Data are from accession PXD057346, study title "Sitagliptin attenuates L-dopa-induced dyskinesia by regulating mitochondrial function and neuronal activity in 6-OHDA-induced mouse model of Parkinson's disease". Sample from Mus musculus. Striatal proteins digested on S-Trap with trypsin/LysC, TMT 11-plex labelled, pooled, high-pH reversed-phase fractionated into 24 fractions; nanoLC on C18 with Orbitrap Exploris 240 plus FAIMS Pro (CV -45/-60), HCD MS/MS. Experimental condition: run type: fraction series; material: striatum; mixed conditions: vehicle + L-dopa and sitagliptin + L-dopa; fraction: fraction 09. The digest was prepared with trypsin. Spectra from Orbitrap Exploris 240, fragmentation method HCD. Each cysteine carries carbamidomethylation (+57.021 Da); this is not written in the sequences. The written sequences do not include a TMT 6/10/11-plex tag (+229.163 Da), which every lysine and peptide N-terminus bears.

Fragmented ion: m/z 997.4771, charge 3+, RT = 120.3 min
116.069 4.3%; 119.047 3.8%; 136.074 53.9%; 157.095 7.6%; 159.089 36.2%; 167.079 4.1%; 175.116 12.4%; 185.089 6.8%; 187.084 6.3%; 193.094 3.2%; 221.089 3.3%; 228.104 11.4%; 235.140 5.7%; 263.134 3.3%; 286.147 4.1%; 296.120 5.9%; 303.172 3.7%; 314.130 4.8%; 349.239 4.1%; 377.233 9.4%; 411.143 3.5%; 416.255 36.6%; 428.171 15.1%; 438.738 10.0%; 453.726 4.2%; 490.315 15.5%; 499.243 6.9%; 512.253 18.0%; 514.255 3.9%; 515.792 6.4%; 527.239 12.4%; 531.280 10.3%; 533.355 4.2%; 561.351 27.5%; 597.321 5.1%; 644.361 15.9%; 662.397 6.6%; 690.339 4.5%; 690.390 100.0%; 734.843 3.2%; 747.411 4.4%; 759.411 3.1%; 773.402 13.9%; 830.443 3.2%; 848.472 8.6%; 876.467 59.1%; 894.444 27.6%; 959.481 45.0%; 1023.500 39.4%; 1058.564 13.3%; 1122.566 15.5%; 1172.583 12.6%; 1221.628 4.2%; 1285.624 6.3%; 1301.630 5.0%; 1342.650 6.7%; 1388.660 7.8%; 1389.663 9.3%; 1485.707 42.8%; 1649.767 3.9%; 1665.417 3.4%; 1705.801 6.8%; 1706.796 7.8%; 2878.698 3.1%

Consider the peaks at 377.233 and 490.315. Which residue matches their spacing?
Observed difference: 113.082. Matching residue: leucine or isoleucine (L/I). Residue mass: 113.084.

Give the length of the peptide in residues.
Peptide length = 22 residues.

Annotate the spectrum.
690.390 b(4); 876.467 b(5); 136.074 immonium Y; 959.481 y(7); 1485.707 y(12); 1023.500 b(6); 416.255 y(3); 159.089 immonium W; 561.351 b(3); 644.361 y(5); 1122.566 b(7); 490.315 b(2); 428.171 PSEN internal; 773.402 y(6); 1058.564 b(7)-CH4SO; 1172.583 y(9); 527.239 PSENV internal; 175.116 y(1); 531.280 y(4); 377.233 b(1); 1389.663 y(11) 13C; 848.472 a(5); 1706.796 y(14) 13C; 1388.660 y(11); 157.095 PS-CO internal; 185.089 PS internal; 1705.801 y(14); 1342.650 b(9); 662.397 a(4); 1285.624 b(8); 296.120 PSE-H2O internal; 235.140 VY-CO internal; 1301.630 y(10); 314.130 PSE internal; 533.355 a(3); 1221.628 b(8)-CH4SO; 286.147 y(2)-NH3; 349.239 a(1); 167.079 PS-H2O internal; 514.255 y(4)-NH3; 303.172 y(2); 221.089 YG internal; 263.134 VY internal; 734.843 y(12)-NH3²⁺; 193.094 YG-CO internal

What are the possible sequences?
FLAEWM(+15.99)VYGYPSENVWELDLQR (confident, 99%)

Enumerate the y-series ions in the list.
y1, y2, y3, y4, y5, y6, y7, y9, y10, y11, y12 and y14.

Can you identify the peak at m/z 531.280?
At m/z 531.280 the ion is y(4), which denotes the last 4 residues (DLQR), charge 1+.